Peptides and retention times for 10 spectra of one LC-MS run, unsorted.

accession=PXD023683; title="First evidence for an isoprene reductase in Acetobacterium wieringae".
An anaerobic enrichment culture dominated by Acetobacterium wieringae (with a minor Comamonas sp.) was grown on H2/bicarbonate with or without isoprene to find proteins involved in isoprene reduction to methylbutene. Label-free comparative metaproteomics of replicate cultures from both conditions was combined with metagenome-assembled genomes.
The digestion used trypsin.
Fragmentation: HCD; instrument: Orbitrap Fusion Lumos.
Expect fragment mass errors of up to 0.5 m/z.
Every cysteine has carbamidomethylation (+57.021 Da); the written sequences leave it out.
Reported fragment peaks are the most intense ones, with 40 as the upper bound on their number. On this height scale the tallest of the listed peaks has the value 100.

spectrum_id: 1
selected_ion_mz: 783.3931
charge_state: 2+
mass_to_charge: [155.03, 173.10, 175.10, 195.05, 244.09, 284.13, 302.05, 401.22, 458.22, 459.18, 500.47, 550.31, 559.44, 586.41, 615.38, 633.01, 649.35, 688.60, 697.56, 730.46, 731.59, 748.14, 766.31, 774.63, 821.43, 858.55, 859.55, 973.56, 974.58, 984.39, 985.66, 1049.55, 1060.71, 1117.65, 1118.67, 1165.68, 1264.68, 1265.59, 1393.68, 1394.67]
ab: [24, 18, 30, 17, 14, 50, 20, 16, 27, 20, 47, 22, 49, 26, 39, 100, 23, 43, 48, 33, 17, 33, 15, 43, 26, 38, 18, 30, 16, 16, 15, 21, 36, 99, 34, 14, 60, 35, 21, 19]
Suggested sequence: ATEFGSDKDDVLIR [near certain, 99%]
Matched peaks: b_2-H2O 155.03; b_2 173.10; y_1 175.10; b_3-H2O 284.13; b_3 302.05; y_3 401.22; y_4 500.47; y_10-H2O++ 550.31; y_10++ 559.44; y_5 615.38; y_11++ 633.01; y_12++ 697.56; y_6 730.46; y_6 isotope 731.59; y_13++ 748.14; prec-H2O++ 774.63; y_7 858.55; y_7 isotope 859.55; y_8 973.56; y_8 isotope 974.58; y_9 1060.71; y_10 1117.65; y_10 isotope 1118.67; b_11 1165.68; y_11 1264.68; y_11 isotope 1265.59; y_12 1393.68; y_12 isotope 1394.67
Elution time: 30.2 minutes

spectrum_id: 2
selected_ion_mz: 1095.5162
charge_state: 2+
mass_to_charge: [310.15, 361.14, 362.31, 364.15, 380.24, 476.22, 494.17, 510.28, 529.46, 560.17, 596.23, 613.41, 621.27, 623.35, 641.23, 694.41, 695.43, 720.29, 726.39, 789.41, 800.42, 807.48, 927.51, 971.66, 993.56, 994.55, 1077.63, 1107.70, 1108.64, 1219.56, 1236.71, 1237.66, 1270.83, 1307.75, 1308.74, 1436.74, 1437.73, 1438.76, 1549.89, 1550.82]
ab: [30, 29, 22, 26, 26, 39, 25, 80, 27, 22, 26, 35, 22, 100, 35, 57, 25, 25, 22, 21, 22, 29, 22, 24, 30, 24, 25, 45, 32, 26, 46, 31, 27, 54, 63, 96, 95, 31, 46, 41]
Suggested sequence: GGYTDFIEAENGEIALAEYK [near certain, 99%]
Matched peaks: y_2 310.15; b_4-H2O 361.14; b_5-H2O 476.22; b_5 494.17; y_4 510.28; y_5 623.35; b_6 641.23; y_6 694.41; y_6 isotope 695.43; a_7 726.39; y_7-H2O 789.41; y_7 807.48; y_9 993.56; y_9 isotope 994.55; y_10 1107.70; y_10 isotope 1108.64; y_11-NH3 1219.56; y_11 1236.71; y_11 isotope 1237.66; y_12 1307.75; y_13 1436.74; y_13 isotope 1437.73; y_14 1549.89; y_14 isotope 1550.82
Elution time: 38.4 minutes

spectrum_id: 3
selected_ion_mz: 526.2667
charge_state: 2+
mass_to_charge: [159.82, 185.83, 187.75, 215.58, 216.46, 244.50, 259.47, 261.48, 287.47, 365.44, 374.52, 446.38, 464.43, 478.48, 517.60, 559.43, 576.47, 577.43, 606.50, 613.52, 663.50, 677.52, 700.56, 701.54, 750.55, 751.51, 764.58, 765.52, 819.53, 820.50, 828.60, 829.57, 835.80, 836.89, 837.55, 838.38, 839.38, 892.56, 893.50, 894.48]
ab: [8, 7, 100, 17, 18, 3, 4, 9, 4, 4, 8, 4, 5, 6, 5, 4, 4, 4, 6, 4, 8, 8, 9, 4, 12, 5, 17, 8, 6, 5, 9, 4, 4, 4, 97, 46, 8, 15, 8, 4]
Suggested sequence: TISSSSDLNK [near certain, 99%]
Matched peaks: b_2 215.58; y_2 261.48; y_3 374.52; prec-H2O++ 517.60; y_5-NH3 559.43; y_5 576.47; y_6 663.50; y_7 750.55; y_7 isotope 751.51; y_8-H2O 819.53; y_8 837.55; y_8 isotope 838.38
Elution time: 22.7 minutes

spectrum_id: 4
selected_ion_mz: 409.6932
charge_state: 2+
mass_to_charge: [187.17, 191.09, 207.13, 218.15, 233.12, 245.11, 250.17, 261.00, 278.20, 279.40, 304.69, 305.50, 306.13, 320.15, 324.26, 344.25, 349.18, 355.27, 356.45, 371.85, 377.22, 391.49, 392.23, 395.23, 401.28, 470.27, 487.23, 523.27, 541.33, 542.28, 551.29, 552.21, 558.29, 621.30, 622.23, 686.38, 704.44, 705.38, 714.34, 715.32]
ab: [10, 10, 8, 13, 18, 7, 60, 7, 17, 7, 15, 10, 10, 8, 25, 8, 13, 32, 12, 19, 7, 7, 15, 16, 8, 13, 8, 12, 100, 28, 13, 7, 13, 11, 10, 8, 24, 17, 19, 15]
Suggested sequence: NYADHAK [near certain, 99%]
Matched peaks: y_2 218.15; a_2 250.17; b_2-NH3 261.00; b_2 278.20; b_3 349.18; y_3 355.27; y_4 470.27; y_5-H2O 523.27; y_5 541.33; y_5 isotope 542.28; y_6-H2O 686.38; y_6 704.44
Elution time: 18.7 minutes

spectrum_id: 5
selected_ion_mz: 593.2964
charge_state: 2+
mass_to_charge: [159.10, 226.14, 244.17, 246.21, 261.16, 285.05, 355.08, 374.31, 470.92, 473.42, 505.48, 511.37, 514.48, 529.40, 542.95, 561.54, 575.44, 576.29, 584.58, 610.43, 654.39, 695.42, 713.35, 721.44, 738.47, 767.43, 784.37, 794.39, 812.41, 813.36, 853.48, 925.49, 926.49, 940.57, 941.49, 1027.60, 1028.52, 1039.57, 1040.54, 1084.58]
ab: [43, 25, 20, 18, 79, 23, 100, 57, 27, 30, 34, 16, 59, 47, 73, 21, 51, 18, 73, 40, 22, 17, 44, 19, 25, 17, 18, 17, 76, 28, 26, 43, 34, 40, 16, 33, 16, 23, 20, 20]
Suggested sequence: TGSSDQHVINK [near certain, 99%]
Matched peaks: b_2 159.10; y_2-NH3 244.17; b_3 246.21; y_2 261.16; y_3 374.31; y_8++ 470.92; y_4 473.42; y_9++ 514.48; y_10++ 542.95; b_6 576.29; prec-H2O++ 584.58; y_5 610.43; b_7-H2O 695.42; b_7 713.35; y_6-NH3 721.44; y_6 738.47; a_8 784.37; b_8-H2O 794.39; b_8 812.41; b_8 isotope 813.36; y_7 853.48; b_9 925.49; y_8 940.57; y_8 isotope 941.49; y_9 1027.60; y_9 isotope 1028.52; b_10 1039.57; y_10 1084.58
Elution time: 20.5 minutes

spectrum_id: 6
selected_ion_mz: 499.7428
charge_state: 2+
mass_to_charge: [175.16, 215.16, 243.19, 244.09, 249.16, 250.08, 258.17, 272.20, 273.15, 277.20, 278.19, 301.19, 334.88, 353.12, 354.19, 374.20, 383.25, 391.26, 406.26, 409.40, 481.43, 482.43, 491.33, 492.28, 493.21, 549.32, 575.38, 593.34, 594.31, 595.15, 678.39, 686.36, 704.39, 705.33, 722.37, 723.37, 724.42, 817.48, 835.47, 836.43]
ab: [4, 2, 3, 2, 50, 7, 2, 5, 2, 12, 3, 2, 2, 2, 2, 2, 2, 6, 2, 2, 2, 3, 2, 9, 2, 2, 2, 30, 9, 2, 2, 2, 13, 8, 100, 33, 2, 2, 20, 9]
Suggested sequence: YLETTSER [near certain, 99%]
Matched peaks: y_1 175.16; a_2 249.16; b_2 277.20; y_3 391.26; y_4 492.28; y_4 isotope 493.21; y_5 593.34; y_5 isotope 594.31; y_6-H2O 704.39; y_6 722.37; y_6 isotope 723.37; y_7 835.47; y_7 isotope 836.43
Elution time: 23.2 minutes

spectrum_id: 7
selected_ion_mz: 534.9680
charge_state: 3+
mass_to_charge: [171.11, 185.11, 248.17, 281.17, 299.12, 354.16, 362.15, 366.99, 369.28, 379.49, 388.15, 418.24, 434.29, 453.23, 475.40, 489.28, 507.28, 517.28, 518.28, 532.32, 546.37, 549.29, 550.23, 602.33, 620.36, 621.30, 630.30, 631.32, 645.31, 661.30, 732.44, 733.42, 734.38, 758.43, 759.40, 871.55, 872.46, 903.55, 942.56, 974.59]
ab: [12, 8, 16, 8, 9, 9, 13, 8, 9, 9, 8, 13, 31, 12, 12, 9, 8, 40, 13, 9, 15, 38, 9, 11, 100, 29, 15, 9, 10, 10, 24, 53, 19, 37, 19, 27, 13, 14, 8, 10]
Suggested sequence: VVVAYEPIWAIGTGK [near certain, 99%]
Matched peaks: a_2 171.11; y_4 362.15; y_7++ 366.99; b_4 369.28; y_5 475.40; b_5 532.32; y_6 546.37; b_6 661.30; y_7 732.44; b_7 758.43; b_7 isotope 759.40; b_8 871.55; b_8 isotope 872.46; y_9 942.56
Elution time: 39.7 minutes

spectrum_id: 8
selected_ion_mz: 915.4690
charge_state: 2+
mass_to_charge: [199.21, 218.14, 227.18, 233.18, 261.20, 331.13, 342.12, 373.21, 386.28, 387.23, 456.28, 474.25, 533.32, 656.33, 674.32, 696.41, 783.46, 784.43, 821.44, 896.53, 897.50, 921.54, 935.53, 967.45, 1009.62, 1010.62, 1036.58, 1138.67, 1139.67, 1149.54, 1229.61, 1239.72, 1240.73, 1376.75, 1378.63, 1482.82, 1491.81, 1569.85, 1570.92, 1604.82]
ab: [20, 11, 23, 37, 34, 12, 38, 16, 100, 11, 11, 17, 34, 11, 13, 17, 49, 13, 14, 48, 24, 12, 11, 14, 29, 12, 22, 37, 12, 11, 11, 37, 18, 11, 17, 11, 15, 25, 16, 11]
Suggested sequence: IFSDQTEILSYFPAAK [near certain, 99%]
Matched peaks: y_2 218.14; a_2 233.18; b_2 261.20; y_4 386.28; y_4 isotope 387.23; y_5 533.32; b_6-H2O 674.32; y_6 696.41; y_7 783.46; y_7 isotope 784.43; b_7 821.44; y_8 896.53; y_8 isotope 897.50; y_9 1009.62; y_9 isotope 1010.62; y_10 1138.67; y_10 isotope 1139.67; y_11 1239.72; y_11 isotope 1240.73; y_13 1482.82; y_14 1569.85; y_14 isotope 1570.92
Elution time: 40.0 minutes

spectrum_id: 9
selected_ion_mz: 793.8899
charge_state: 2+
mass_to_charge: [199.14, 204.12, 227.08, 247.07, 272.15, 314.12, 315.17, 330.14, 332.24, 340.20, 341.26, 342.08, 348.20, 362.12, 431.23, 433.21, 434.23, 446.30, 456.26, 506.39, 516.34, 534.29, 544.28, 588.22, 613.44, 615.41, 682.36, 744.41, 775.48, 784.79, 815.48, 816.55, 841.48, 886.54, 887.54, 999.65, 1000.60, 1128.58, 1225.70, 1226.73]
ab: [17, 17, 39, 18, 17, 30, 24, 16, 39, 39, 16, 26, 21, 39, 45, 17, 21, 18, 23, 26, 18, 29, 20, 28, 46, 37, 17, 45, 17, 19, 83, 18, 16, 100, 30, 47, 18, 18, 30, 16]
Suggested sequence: MDDPELAAEALVQGK [near certain, 99%]
Matched peaks: y_2 204.12; b_2 247.07; y_3-H2O 314.12; y_3 332.24; b_3 362.12; y_4 431.23; y_5 544.28; b_5 588.22; y_12++ 613.44; y_6 615.41; y_7 744.41; prec-H2O++ 784.79; y_8 815.48; y_8 isotope 816.55; y_9 886.54; y_9 isotope 887.54; y_10 999.65; y_10 isotope 1000.60; y_11 1128.58; y_12 1225.70; y_12 isotope 1226.73
Elution time: 37.0 minutes

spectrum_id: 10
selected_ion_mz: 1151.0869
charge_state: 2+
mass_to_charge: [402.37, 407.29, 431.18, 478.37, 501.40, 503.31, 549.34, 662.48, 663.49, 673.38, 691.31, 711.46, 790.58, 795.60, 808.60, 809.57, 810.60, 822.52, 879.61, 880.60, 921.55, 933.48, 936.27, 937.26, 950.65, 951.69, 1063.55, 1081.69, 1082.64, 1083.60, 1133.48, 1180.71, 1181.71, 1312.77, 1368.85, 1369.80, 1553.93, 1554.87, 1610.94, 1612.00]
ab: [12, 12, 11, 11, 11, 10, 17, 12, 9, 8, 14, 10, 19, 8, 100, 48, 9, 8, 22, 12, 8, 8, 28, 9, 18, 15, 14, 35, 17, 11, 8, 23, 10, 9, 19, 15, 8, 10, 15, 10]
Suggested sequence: VDDTPYGGGAGMVMAAPPIVAALK [near certain, 99%]
Matched peaks: y_4 402.37; b_4 431.18; y_5 501.40; b_6-H2O 673.38; b_6 691.31; y_7 711.46; y_8-H2O 790.58; y_8 808.60; y_8 isotope 809.57; y_9 879.61; y_9 isotope 880.60; b_10 933.48; y_20++ 936.27; y_10 950.65; y_11 1081.69; y_11 isotope 1082.64; y_12 1180.71; y_12 isotope 1181.71; y_14 1368.85; y_14 isotope 1369.80; y_17 1553.93; y_17 isotope 1554.87; y_18 1610.94; y_18 isotope 1612.00
Elution time: 41.7 minutes